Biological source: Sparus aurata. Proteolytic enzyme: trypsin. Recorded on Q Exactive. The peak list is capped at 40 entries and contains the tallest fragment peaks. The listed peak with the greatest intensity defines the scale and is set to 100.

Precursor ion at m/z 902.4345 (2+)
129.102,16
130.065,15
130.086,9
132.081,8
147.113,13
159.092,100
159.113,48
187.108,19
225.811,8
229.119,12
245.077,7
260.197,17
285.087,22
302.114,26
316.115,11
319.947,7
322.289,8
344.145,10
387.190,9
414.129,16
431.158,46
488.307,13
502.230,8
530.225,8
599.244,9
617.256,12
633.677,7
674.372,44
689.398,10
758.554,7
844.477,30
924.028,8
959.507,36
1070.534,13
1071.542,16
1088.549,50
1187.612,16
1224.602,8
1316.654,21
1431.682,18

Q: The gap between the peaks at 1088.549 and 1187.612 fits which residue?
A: The distance between the peaks is 99.063, which fits the residue mass of valine (V), 99.068.

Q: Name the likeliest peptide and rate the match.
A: {"SVWDEVEDGIGEEVLK": 0.99}

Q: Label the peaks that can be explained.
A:
immonium W	159.09
y10	1088.55
a2	159.11
internal WDE	431.16
y6	674.37
y9	959.51
y8	844.48
internal WD	302.11
y12	1316.65
b2	187.11
y13	1431.68
y2	260.20
y11	1187.61
y1-H2O	129.10
y10-H2O isotope	1071.54
y4	488.31
y1	147.11
y10-H2O	1070.53
b5	617.26
internal EV	229.12
internal GEE	316.12
internal DEV	344.15
b5-H2O	599.24
y1-NH3	130.09
internal VWDE	530.23
internal DE	245.08

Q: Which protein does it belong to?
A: Proteasome 26S subunit, ATPase 3 (PSMC3, A0A671U207), residues 12 to 27.